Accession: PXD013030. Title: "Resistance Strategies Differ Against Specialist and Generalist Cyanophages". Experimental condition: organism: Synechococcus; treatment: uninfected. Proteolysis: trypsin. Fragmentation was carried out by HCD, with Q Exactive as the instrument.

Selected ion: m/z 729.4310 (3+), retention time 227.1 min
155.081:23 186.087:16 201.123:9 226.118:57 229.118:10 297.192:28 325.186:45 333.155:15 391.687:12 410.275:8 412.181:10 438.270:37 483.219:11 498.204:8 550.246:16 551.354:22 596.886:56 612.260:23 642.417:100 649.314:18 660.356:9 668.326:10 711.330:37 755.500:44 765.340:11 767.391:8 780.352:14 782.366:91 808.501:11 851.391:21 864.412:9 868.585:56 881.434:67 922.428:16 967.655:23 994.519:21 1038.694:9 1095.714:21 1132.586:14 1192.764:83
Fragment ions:
y6: 642.417
y7 +I: 755.500
y8 +L: 868.585
y9 +V: 967.655
y10 +A: 1038.694
y11 +G: 1095.714
y12 +P: 1192.764
y12++: 596.886
b4: 412.181
b5 +A: 483.219
b6 +E: 612.260
b7 +V: 711.330
b8 +A: 782.366
b9 +V: 881.434
b10 +I: 994.519
b8-NH3: 765.340
b9-NH3: 864.412
int. PG: 155.081
int. EV-CO: 201.123
int. PGA: 226.118
int. EV: 229.118
int. PGAV: 325.186
int. PGAVL: 438.270
int. PGAVLI: 551.354
Proposed sequence: NPAEAEVAVIPGAVLIPLATIK
Certainty: confident
Molecular formula: C101H172N24O29 | Mass error: -0.5 ppm | Cleavages seen: 13 of 21 | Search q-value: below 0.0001 | Observed mass: 2185.271 Da | Order not shown by the fragments: N1-E4, P17-K22
Likely co-fragmented peptide: GQFISTSEIDALAAMVSDSNK/3 at m/z 728.69, with b2 186.087, b3 333.155, y5 550.246, y6 649.314, y7 780.352, y8 851.391, y9 922.428